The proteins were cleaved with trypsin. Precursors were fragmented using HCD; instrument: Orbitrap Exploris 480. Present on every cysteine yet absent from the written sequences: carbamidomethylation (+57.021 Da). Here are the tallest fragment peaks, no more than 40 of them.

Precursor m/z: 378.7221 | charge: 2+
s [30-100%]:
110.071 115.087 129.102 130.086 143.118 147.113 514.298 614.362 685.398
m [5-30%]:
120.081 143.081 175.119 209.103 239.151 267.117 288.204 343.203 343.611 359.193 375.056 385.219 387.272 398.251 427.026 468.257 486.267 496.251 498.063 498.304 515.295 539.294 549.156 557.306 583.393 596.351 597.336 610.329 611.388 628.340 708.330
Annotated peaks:
mz,ion
147.113,y1
359.193,y3
515.295,y4
614.362,y5
685.398,y6
343.203,y6++
143.081,b2
398.251,b4
610.329,b6
129.102,y1-H2O
130.086,y1-NH3
596.351,y5-H2O
597.336,y5-NH3
239.151,b5-H2O++
115.087,a2
468.257,internal VRPD
Proposed sequence: AAVRPDK
How sure: high
Mods: none | Molecular formula: C32H57N11O10 | Monoisotopic mass: 755.4290 Da | Precursor error: +0.9 ppm | Intensity explained: 54% | Bonds covered: 5 of 6 | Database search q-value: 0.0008 | Specificity: one end was not made by the enzyme